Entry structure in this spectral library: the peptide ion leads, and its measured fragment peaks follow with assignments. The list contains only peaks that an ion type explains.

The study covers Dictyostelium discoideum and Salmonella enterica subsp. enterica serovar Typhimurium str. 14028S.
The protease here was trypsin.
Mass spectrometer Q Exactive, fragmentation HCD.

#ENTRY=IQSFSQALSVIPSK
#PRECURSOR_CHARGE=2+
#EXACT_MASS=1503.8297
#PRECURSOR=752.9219
      m/e  Relative     label
-----------------------------
  101.070         6 immonium Q
  120.080        23 immonium F
  129.101        15     y1-18
  130.086        11     y1-17
  147.112        19        y1
  216.134         4     y2-18
  225.122        22     b2-17
  234.144         6        y2
  242.149        43        b2
  311.170         7     b3-18
  313.185         6     y3-18
  329.179        17        b3
  331.196       100        y3
  444.276        17        y4
  630.375        13        y6
  743.454         5        y7
  744.366         4     b7-18
  814.496         7        y8
 1029.571        11       y10
 1176.641        12       y11
 1263.686        31       y12
//
Certainty: 0.99

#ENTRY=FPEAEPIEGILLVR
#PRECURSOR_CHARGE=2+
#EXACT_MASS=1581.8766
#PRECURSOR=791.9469
      m/e  Relative     label
-----------------------------
  102.055         7 immonium E
  120.081        31 immonium F
  175.118        23        y1
  183.149         5 PI-28 internal
  185.164        17 LV-28 internal
  199.107        16 PE-28 internal
  199.180         7 IL-28 internal
  211.143         4 PI internal
  213.158         6 LV internal
  217.133        16        a2
  227.102        30 PE internal
  227.174         4 IL internal
  245.128        15        b2
  298.139        22 PEA internal
  356.151         4     b3-18
  374.168         7        b3
  427.182        18 PEAE internal
  445.206        13        b4
  546.251        12        a5
  574.246        16        b5
  670.459        13        y6
  718.403         6     y13^2
  799.501         7        y7
 1009.637       100        y9
 1138.664        13       y10
 1209.708        14       y11
 1338.742        16       y12
//
Certainty: 0.99

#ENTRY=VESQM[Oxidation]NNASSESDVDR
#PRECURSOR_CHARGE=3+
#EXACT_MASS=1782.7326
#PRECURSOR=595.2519
      m/e  Relative     label
-----------------------------
  101.071         7 immonium Q
  102.055         9 immonium E
  175.119        39        y1
  201.123        67        a2
  229.118        67        b2
  389.214        40        y3
  395.171         7   y7-18^2
  504.239        26        y4
  591.276        70        y5
  662.258        14  y12-17^2
  702.303         9     y6-18
  720.316        16        y6
  807.344        57        y7
  819.323        12        b7
  894.378       100        y8
 1331.538         9    b13-64
//
Certainty: 0.99

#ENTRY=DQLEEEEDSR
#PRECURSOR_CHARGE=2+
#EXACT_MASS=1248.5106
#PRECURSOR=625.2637
      m/e  Relative     label
-----------------------------
  101.071         4 immonium Q
  102.055         3 immonium E
  175.119        13        y1
  215.138         5 LE-28 internal
  216.097         4        a2
  226.082         7     b2-18
  227.065        19     b2-17
  243.133         5 LE internal
  244.092       100        b2
  245.121         3     y2-17
  259.091         4 EE internal
  262.150        48        y2
  340.151         4     b3-17
  357.174         6        b3
  377.177        13        y3
  506.218         7        y4
  635.258        21        y5
  746.293         6     y6-18
  764.302        46        y6
  875.329        16     y7-18
  893.347        53        y7
 1006.427        41        y8
//
Certainty: 0.99

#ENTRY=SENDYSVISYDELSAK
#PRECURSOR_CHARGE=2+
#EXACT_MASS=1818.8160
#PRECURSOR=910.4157
      m/e  Relative     label
-----------------------------
  129.102        24     y1-18
  136.075        58 immonium Y
  147.112        29        y1
  189.086        18        a2
  213.158        17 VI internal
  217.081        25        b2
  272.162        21 LSA internal
  305.179        21        y3
  446.152        62        b4
  912.433       100        y8
 1025.512        91        y9
 1124.563        27       y10
 1211.597        57       y11
//
Certainty: 0.99